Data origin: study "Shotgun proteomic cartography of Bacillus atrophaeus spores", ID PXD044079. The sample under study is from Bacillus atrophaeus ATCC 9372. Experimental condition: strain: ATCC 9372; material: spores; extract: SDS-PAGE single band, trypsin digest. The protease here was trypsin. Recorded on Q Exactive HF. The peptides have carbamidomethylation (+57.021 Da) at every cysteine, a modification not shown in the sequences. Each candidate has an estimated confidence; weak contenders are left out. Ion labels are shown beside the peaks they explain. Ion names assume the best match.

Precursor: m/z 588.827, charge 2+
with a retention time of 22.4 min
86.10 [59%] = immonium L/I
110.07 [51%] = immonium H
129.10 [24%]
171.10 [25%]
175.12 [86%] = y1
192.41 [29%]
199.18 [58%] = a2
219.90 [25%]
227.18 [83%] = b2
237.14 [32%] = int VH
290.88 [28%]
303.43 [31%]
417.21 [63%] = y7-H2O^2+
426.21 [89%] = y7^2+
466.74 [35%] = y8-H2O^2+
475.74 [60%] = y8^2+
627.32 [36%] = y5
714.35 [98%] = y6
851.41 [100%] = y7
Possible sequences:
  ILVHSSIHDR: very high
Formula: C51H85N17O15
Explained intensity: 84%
Bonds covered: 5 of 9
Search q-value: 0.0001
Protein match: Aldehyde dehydrogenase (BATR1942_01265, A0ABM5LTM7)
Location: 293-302
Measured neutral mass: 1175.639 Da
Order not fixed by the main ion series: S6-D9